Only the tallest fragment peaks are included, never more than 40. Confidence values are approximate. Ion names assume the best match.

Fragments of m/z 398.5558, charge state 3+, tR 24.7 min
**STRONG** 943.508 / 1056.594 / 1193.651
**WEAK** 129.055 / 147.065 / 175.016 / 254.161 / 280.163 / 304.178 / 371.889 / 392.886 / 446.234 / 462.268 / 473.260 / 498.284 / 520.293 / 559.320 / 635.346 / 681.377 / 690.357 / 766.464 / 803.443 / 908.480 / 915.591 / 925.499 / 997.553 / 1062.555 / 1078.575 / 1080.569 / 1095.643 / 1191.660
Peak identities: 254.16 int. PR; 280.16 y5^2; 462.27 y4; 498.28 int. PRPF; 520.29 y9-NH3^2; 559.32 y5; 635.35 b5; 803.44 y7; 1056.59 y9; 1062.56 b9; 1193.65 precursor
Possible sequences:
1. HPRPFPSSRL: 0.99
Mods: none; Matched intensity: 64%; Source protein: F-box only protein 7 (FBXO7, Q9Y3I1); Position in protein: 430-439; Measured neutral mass: 1192.646 Da; Order taken from the database: P2-R3, P4-F5, S7-R9

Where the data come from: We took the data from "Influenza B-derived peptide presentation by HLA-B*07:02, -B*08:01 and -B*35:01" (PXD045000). The sample is from Homo sapiens. Experimental condition: strain: C1R.B*07:02; material: B-lymphoblastoid cells; genotype: transfected with HLA-B*07:02; treatment: uninfected; extract: HLA class I peptides immunopurified with W6/32 antibody; fraction: pool 4. Enzyme: none (no digestion step). MS used: Q Exactive.